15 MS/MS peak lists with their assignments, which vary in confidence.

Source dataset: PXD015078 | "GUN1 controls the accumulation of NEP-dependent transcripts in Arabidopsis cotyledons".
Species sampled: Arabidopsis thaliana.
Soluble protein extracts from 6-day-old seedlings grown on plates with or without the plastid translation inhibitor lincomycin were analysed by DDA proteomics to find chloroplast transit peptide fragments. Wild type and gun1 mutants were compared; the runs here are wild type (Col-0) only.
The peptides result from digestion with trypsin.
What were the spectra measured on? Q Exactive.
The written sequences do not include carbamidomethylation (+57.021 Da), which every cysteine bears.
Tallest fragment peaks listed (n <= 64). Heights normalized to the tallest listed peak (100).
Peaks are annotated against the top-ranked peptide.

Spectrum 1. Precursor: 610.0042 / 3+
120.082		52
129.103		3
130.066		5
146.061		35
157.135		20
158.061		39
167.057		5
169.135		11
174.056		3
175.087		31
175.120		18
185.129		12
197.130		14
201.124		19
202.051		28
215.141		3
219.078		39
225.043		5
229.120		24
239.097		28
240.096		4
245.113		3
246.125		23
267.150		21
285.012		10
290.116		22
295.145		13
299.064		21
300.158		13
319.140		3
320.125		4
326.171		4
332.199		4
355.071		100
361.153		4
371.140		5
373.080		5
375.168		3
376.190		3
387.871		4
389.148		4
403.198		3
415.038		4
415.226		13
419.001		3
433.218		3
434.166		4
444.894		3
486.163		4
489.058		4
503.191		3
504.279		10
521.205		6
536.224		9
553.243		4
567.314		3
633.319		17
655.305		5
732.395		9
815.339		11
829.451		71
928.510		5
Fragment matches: y1+ +R 175.120, y4+ +LTD 504.279, y5+ +E 633.319, y6+ +V 732.395, y7++ +P 415.226, y8+ +V 928.510, b2+ +AI 185.129, b3+ +D 300.158, b8+ 829.451, a2+ 157.135, PVE internal 326.171, TAMA internal 375.168
Top candidate: AIDILTAMAVPVELTDR (secure, 99%)
Precursor error: +5.2 ppm
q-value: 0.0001
Precursor neutral mass: 1826.991 Da
Order taken from the database: A1-I2, I4-M8, L14-D16

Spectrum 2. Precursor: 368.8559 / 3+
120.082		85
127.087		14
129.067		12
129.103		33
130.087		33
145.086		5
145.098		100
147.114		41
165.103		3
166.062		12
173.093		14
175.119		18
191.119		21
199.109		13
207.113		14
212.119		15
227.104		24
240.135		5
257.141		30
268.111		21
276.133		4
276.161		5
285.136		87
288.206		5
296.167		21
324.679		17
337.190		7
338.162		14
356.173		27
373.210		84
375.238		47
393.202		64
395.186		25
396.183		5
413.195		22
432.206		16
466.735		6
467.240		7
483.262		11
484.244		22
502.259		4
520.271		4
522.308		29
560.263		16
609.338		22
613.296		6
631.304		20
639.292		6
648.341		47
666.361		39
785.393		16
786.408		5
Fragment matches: y1+ +K 147.114, y2+ +E 276.161, y3+ +P 373.210, y5+ +FQ 648.341, y5++ 324.679, y6+ +H 785.393, y6++ 393.202, y7++ +F 466.735, y8++ +A 502.259, b2+ +TA 173.093, y1-H2O+ 129.103, y1-NH3+ 130.087, y4-H2O+ 483.262, y4-NH3+ 484.244, y5-NH3+ 631.304, a2+ 145.098, PE-CO internal 199.109, PE internal 227.104, FH-CO internal 257.141, FH internal 285.136, AFH internal 356.173, HFQ internal 413.195, FHF internal 432.206, FHFQ internal 560.263, F immonium 120.082, y7++ isotope 467.240
Top candidate: TAFHFQPEK (secure, 99%)
Precursor error: +5.3 ppm
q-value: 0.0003
Precursor neutral mass: 1103.546 Da
Order taken from the database: F5-Q6

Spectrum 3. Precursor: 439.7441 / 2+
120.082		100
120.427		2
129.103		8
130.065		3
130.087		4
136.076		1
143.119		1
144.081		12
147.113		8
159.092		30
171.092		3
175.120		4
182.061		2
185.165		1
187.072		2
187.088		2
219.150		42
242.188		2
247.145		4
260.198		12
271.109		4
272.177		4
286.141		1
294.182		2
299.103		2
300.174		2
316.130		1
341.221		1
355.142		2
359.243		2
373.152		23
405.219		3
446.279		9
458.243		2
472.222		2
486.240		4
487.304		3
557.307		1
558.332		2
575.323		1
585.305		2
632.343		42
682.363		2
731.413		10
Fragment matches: y1+ +K 147.113, y2+ +L 260.198, y3+ +W 446.279, y4+ +E 575.323, y5+ +G 632.343, y6+ +V 731.413, b2+ +FV 247.145, y1-H2O+ 129.103, y1-NH3+ 130.087, y2-H2O+ 242.188, y4-H2O+ 557.307, a2+ 219.150, GE internal 187.072, WL-CO internal 272.177, VGE internal 286.141, WL internal 300.174, EW internal 316.130, GEW-H2O internal 355.142, GEW internal 373.152, VGEW internal 472.222, GEWL internal 486.240, F immonium 120.082, W immonium 159.092
Top candidate: FVGEWLK (secure, 99%)
Precursor error: +4.4 ppm
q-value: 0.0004
Precursor neutral mass: 877.474 Da
Order taken from the database: none

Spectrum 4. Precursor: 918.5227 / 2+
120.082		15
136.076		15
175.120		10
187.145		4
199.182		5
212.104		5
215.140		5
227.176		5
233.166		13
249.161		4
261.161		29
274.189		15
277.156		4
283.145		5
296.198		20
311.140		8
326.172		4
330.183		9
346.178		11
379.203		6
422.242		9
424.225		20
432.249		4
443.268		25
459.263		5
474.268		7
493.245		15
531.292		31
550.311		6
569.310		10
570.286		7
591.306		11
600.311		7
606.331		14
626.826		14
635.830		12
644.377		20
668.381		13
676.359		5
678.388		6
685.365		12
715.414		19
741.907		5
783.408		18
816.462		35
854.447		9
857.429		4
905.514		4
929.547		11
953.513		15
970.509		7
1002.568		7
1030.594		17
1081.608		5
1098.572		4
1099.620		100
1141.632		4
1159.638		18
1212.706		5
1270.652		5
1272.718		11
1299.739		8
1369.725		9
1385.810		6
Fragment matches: y4+ 432.249, y6+ +FV 678.388, y8+ +NI 905.514, y9+ +P 1002.568, y10+ +P 1099.620, y10++ 550.311, y11+ +I 1212.706, y12+ +S 1299.739, b2+ +LF 261.161, b3+ +Y 424.225, y10-H2O+ 1081.608, b5-H2O+ 606.331, b10-NH3+ 1141.632, a2+ 233.166, IPPN internal 422.242, PPNIF internal 569.310, PPNIFV internal 668.381, F immonium 120.082, Y immonium 136.076
Top candidate: LFYLSIPPNIFVDAVK (secure, 99%)
Precursor error: +4.1 ppm
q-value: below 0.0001
Precursor neutral mass: 1835.031 Da
Order taken from the database: L1-F2, N9-I10, F11-V12, D13-K16

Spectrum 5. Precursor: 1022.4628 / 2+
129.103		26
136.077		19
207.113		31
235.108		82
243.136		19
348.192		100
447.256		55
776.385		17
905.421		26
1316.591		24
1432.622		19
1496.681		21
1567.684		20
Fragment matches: y4+ 447.256, y7+ +DDV 776.385, y8+ +E 905.421, y14+ 1567.684, b2+ +AY 235.108, b3+ +I 348.192, y1-H2O+ 129.103, a2+ 207.113, IE internal 243.136, Y immonium 136.077
Top candidate: AYIEASEDM[+15.9949]LEDDVVSNK (probable, 90%)
Precursor error: +5.9 ppm
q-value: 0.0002
Precursor neutral mass: 2042.911 Da
Order taken from the database: A1-Y2, A5-L10, D12-V14, V15-K18

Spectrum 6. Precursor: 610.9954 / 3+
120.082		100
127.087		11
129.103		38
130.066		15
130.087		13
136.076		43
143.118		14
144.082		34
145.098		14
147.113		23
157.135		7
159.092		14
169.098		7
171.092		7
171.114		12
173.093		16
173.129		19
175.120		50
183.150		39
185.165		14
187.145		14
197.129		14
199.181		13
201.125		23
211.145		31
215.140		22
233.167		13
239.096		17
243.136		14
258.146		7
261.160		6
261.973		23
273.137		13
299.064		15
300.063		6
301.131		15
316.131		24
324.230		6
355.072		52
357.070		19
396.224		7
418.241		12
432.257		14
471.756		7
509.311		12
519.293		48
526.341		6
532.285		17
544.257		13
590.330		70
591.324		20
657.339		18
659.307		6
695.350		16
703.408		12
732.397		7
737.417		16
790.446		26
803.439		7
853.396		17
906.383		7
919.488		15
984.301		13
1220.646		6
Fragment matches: y1+ +R 175.120, y4+ +SAV 432.257, y5+ +S 519.293, y6+ +A 590.330, y7+ +L 703.408, y8+ +S 790.446, y9+ +E 919.488, y12+ +STL 1220.646, b2+ +AT 173.093, a2+ 145.098, SAV internal 258.146, PMSTLE internal 659.307
Top candidate: ATPLPMSTLESLASSAVR (secure, 99%)
Precursor error: +4.7 ppm
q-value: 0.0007
Precursor neutral mass: 1829.964 Da
Order taken from the database: A1-T2, P3-M6, S7-L9, S15-V17

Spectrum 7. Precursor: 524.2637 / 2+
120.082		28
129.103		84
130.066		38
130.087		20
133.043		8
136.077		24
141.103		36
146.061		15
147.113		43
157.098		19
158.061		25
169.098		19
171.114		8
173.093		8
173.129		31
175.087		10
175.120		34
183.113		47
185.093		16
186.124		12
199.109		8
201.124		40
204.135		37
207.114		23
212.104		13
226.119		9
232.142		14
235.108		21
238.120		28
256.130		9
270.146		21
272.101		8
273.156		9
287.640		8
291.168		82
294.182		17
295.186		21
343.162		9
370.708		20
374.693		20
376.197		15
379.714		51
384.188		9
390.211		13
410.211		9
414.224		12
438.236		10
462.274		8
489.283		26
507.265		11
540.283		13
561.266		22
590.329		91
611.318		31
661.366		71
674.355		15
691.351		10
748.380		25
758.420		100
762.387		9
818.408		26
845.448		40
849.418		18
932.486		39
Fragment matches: y1+ +K 147.113, y6+ 691.351, y7+ +A 762.387, y8+ +S 849.418, b2+ +TP 199.109, y1-H2O+ 129.103, y1-NH3+ 130.087, a2+ 171.114, C(cam) immonium 133.043
Top candidate: TPSAALEACK (probable, 90%)
Precursor error: +5.9 ppm
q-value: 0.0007
Precursor neutral mass: 1046.513 Da
Order taken from the database: T1-P2, A5-C9

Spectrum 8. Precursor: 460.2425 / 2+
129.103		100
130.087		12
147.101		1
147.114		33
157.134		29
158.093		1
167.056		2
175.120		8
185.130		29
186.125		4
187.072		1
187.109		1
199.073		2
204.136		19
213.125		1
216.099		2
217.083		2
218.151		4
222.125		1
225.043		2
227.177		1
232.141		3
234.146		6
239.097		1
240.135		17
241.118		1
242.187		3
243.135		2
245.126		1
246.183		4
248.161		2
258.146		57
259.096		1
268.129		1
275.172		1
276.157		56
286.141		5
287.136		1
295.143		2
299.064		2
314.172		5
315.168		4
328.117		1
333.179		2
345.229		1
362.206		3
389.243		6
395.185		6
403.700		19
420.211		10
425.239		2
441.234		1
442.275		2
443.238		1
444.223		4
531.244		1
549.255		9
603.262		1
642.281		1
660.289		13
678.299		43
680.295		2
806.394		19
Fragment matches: y1+ +K 147.114, y2+ +E 276.157, y3+ +G 333.179, y5+ +TD 549.255, y6+ +E 678.299, b2+ +KL 242.187, y1-H2O+ 129.103, y1-NH3+ 130.087, y2-H2O+ 258.146, y3-H2O+ 315.168, y5-H2O+ 531.244, y6-H2O+ 660.289, GE internal 187.072, TD-H2O internal 199.073, TD internal 217.083, LE internal 243.135
Top candidate: KLETDGEK (favoured, 80%) / LKETDGEK (outside chance, 20%)
The peaks leave doubt about the order of one residue pair.
Precursor neutral mass: 918.470 Da

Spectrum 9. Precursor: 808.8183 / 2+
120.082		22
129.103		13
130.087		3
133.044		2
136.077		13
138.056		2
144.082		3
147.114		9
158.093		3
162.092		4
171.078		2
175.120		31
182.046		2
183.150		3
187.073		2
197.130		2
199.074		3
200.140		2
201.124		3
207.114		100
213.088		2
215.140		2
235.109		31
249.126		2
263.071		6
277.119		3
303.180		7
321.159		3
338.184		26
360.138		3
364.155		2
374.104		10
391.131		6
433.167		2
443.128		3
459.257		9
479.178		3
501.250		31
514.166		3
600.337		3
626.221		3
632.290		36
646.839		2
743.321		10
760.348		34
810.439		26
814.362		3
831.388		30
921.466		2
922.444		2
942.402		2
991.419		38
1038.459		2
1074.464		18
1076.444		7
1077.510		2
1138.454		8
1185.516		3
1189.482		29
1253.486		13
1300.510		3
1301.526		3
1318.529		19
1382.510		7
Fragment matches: y1+ +R 175.120, y2+ +Y 338.184, y3+ +Y 501.250, y4+ +M 632.290, y5+ +Q 760.348, y6+ +A 831.388, y7+ +C 991.419, y8+ +M[+15.9949] 1138.454, y9+ +D 1253.486, b2+ +SF 235.109, b3+ +E 364.155, b4+ +D 479.178, b5+ +M[+15.9949] 626.221, y1-NH3+ 158.093, y2-NH3+ 321.159, y5-NH3+ 743.321, y6-NH3+ 814.362, y9-CH4SO+ 1189.482, y10-CH4SO+ 1318.529, a2+ 207.114, FE-CO internal 249.126, DM[+15.9949] internal 263.071, FE internal 277.119, CAQ internal 360.138, F immonium 120.082, C(cam) immonium 133.044, Y immonium 136.077
Top candidate: SFEDM[+15.9949]CAQMYYR (secure, 99%)
Precursor error: +7.1 ppm
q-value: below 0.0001
Precursor neutral mass: 1615.622 Da
Order taken from the database: S1-F2

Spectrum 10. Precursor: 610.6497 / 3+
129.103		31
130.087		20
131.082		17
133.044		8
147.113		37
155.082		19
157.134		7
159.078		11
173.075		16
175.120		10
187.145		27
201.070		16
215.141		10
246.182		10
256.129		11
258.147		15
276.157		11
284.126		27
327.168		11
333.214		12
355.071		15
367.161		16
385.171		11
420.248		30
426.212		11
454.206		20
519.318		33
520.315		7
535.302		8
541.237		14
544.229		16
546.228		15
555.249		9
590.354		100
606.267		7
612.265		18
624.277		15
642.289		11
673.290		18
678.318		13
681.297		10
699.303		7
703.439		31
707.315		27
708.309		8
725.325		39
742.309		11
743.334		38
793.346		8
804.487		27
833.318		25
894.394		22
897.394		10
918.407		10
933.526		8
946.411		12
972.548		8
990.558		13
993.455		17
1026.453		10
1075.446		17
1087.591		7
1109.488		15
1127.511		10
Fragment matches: y1+ +K 147.113, y2+ +V 246.182, y3+ +S 333.214, y4+ +S 420.248, y5+ +V 519.318, y6+ +A 590.354, y7+ +I 703.439, y8+ +T 804.487, y9+ +E 933.526, y10+ +G 990.558, y11+ +P 1087.591, b2+ +SA 159.078, b5+ +SAH 454.206, b6+ +S 541.237, b7+ +T 642.289, b8+ +T 743.334, b10+ +PG 897.394, b11+ +E 1026.453, b12+ +T 1127.511, y1-H2O+ 129.103, y1-NH3+ 130.087, y10-H2O+ 972.548, y11-H2O++ 535.302, b7-H2O+ 624.277, b8-H2O+ 725.325, b12-H2O+ 1109.488, b12-H2O++ 555.249, a2+ 131.082, a5+ 426.212, PG internal 155.082, TI-CO internal 187.145, TI internal 215.141, TPG internal 256.129, AVS internal 258.147, PGE internal 284.126, TPGE internal 385.171
Top candidate: SASAHSTTPGETIAVSSVK (secure, 99%)
Precursor error: +5.8 ppm
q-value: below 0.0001
Precursor neutral mass: 1828.927 Da
Order taken from the database: S1-A2, S3-H5

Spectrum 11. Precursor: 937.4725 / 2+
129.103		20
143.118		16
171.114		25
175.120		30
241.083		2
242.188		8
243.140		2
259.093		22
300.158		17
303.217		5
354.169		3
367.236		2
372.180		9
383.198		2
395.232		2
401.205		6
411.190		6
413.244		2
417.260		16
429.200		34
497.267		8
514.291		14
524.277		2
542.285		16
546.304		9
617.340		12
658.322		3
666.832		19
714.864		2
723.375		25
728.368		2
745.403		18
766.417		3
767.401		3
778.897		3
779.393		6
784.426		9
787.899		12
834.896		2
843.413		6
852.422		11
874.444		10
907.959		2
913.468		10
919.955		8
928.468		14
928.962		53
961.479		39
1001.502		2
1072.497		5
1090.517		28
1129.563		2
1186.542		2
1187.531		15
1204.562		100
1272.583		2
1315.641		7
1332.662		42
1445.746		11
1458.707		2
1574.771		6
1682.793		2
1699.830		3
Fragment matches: y1+ +R 175.120, y2+ +K 303.217, y3+ +N 417.260, y4+ +E 546.304, y5+ +A 617.340, y6+ +Q 745.403, y7+ +E 874.444, y8+ +S 961.479, y9+ +E 1090.517, y10+ +N 1204.562, y11+ +K 1332.662, y11++ 666.832, y12+ +L 1445.746, y12++ 723.375, y13++ +E 787.899, y14++ +E 852.422, b2+ +GL 171.114, b3+ +E 300.158, b4+ +E 429.200, b5+ +L 542.285, b7+ +KN 784.426, b8+ +E 913.468, b15+ 1699.830, y6-NH3+ 728.368, y10-H2O+ 1186.542, y10-NH3+ 1187.531, y11-NH3+ 1315.641, y11-NH3++ 658.322, y12-NH3++ 714.864, y13-H2O++ 778.897, y13-NH3++ 779.393, y14-H2O++ 843.413, b4-H2O+ 411.190, b5-H2O+ 524.277, b7-H2O+ 766.417, b7-NH3+ 767.401, b15-NH3+ 1682.793, a2+ 143.118, a4+ 401.205, a5+ 514.291, precursor-H2O++ 928.468, precursor-NH3++ 928.962, EE-H2O internal 241.083, LK internal 242.188, EE internal 259.093, LEE-H2O internal 354.169, LEE internal 372.180
Top candidate: GLEELKNESEQAENKR (secure, 99%)
Precursor error: +6.8 ppm
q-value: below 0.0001
Precursor neutral mass: 1872.930 Da
Order taken from the database: G1-L2

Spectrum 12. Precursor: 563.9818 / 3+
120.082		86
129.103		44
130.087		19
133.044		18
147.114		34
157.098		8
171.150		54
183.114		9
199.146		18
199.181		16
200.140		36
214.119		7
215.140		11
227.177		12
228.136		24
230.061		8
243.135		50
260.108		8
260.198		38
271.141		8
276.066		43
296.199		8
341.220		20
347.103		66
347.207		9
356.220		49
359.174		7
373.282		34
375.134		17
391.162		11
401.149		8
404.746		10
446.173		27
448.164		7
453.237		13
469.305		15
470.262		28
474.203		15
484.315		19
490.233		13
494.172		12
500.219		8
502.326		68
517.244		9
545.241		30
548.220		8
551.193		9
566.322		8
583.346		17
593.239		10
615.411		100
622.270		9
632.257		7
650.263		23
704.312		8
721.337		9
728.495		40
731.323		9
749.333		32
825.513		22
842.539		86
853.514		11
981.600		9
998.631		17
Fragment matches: y1+ +K 147.114, y2+ +L 260.198, y3+ +L 373.282, y4+ +E 502.326, y5+ +I 615.411, y6+ +L 728.495, y7+ +N 842.539, y9+ +GV 998.631, b2+ +VV 199.146, b3+ +C 359.174, b4+ +D 474.203, b5+ +A 545.241, b7+ +FG 749.333, y1-H2O+ 129.103, y1-NH3+ 130.087, y4-H2O+ 484.315, y7-NH3+ 825.513, y9-NH3+ 981.600, b7-H2O+ 731.323, a2+ 171.150, a5+ 517.244, a7+ 721.337, GV internal 157.098, LI-CO internal 199.181, NL-CO internal 200.140, VN internal 214.119, IE-CO internal 215.140, LI internal 227.177, NL internal 228.136, IE internal 243.135, VC internal 260.108, GVN internal 271.141, CD internal 276.066, NLI internal 341.220, CDA internal 347.103, LIE internal 356.220, VCD internal 375.134, DAFG internal 391.162, VCDA internal 446.173, LIEL internal 469.305, NLIE internal 470.262, CDAF internal 494.172, F immonium 120.082, C(cam) immonium 133.044
Top candidate: VVCDAFGVNLIELLK (secure, 99%)
Precursor error: +3.8 ppm
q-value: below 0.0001
Precursor neutral mass: 1688.924 Da
Order taken from the database: none

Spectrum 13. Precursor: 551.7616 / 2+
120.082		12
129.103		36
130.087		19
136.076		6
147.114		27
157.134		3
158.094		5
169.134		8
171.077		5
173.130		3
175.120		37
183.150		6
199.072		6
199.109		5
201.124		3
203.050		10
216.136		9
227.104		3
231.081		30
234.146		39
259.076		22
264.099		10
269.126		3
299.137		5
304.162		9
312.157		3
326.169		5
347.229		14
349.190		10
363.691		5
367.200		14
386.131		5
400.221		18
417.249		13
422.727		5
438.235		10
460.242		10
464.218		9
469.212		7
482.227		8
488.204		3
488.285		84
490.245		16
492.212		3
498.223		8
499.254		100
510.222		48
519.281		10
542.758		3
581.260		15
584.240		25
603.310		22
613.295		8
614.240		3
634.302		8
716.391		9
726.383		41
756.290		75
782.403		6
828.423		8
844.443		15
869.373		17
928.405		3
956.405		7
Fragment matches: y1+ +K 147.114, y2+ +S 234.146, y3+ +L 347.229, y5+ +GD 519.281, b5+ 584.240, b7+ +GD 756.290, b8+ +L 869.373, b9+ +S 956.405, y1-H2O+ 129.103, y1-NH3+ 130.087, y2-H2O+ 216.136, y6-NH3+ 603.310, precursor-H2O++ 542.758
Top candidate: [-17.0265]-QAWNTGDLSK (uncertain, 60%)
Precursor neutral mass: 1101.509 Da

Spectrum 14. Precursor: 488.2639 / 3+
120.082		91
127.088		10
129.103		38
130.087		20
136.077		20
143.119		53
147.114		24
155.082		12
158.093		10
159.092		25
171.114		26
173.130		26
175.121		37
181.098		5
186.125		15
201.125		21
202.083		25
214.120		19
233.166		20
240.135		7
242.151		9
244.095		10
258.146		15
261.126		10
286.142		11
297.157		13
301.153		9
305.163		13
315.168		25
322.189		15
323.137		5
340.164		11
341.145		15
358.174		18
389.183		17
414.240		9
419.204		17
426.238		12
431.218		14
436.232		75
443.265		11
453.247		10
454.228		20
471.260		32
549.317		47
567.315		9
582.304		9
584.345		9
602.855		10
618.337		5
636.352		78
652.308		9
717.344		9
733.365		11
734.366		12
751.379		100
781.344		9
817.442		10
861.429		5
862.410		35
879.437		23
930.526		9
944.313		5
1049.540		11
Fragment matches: y1+ +R 175.121, y2+ +F 322.189, y3+ +N 436.232, y4+ +L 549.317, y5+ +S 636.352, y6+ +D 751.379, y7+ +Q 879.437, y9+ +GL 1049.540, b2+ +IS 201.125, b3+ +N 315.168, b4+ +V 414.240, b5+ +G 471.260, b6+ +L 584.345, y1-NH3+ 158.093, y2-NH3+ 305.163, y3-NH3+ 419.204, y5-H2O+ 618.337, y6-H2O+ 733.365, y7-H2O+ 861.429, y7-NH3+ 862.410, y7-H2O++ 431.218, b3-H2O+ 297.157, b5-H2O+ 453.247, b5-NH3+ 454.228, b6-NH3+ 567.315, a2+ 173.130, a5+ 443.265, GL-CO internal 143.119, GL internal 171.114, NV-CO internal 186.125, SN internal 202.083, NV internal 214.120, LQ internal 242.151, QD internal 244.095, SNV internal 301.153, SNVG internal 358.174, F immonium 120.082
Top candidate: ISNVGLQDSLNFR (secure, 99%)
Precursor error: +8.4 ppm
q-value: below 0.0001
Precursor neutral mass: 1461.770 Da
Order taken from the database: I1-S2

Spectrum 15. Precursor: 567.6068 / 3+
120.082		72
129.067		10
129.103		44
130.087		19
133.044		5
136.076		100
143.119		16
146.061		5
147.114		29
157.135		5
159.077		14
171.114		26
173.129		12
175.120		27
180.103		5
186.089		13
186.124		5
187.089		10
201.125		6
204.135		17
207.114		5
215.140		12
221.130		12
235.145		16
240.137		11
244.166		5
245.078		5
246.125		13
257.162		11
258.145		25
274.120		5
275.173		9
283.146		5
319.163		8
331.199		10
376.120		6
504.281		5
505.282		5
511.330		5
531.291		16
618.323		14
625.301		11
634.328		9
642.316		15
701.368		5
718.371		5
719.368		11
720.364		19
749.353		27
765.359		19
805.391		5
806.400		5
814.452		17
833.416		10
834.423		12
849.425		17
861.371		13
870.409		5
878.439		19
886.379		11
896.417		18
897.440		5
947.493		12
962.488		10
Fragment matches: y1+ +K 147.114, y2+ +Q 275.173, y4+ +MV 505.282, y5+ +E 634.328, y6+ +D 749.353, y7+ +F 896.417, b2+ +KQ 257.162, b5+ +EQQ 642.316, b6+ +Y 805.391, y1-H2O+ 129.103, y1-NH3+ 130.087, y2-NH3+ 258.145, b2-NH3+ 240.137, b5-NH3+ 625.301, DEM internal 376.120, F immonium 120.082, Y immonium 136.076
Top candidate: KQEQQYFDEMVQK (secure, 99%)
Precursor error: +6.5 ppm
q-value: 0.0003
Precursor neutral mass: 1699.799 Da
Order taken from the database: K1-Q2, E3-Q5, M10-V11